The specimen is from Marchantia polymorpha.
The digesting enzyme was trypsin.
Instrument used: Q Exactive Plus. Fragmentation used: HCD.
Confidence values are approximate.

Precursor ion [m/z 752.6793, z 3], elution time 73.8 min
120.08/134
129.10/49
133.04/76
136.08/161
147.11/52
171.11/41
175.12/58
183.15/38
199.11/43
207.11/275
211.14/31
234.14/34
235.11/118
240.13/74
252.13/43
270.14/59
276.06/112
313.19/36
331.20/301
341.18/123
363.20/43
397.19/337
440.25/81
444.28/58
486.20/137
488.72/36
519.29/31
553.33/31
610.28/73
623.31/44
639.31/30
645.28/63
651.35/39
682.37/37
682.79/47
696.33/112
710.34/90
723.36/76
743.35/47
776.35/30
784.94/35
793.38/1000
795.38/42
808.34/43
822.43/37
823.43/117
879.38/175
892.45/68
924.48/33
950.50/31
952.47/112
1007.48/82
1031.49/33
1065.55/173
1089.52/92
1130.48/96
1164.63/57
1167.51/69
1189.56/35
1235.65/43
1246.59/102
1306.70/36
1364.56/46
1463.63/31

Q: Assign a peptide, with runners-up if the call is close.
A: AYGSGKEDAPLC(cam)DVPGFESTR [99%]

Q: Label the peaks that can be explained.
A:
mz,ion
793.38,y7
397.19,y7++
207.11,a2
879.38,b9
136.08,immonium Y
486.20,internal-PLC(cam)D
120.08,immonium F
235.11,b2
276.06,internal-C(cam)D
696.33,y6
1089.52,b11
1007.48,y9
133.04,immonium C(cam)
1167.51,y10
892.45,y8
175.12,y1
682.79,b13++
1364.56,b13
808.34,b8
363.20,y3
183.15,internal-PL-CO
488.72,b10++
1463.63,b14
211.14,internal-PL
639.31,y5
776.35,y7-NH3

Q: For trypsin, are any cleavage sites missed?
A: The number of missed sites is 1: after K6.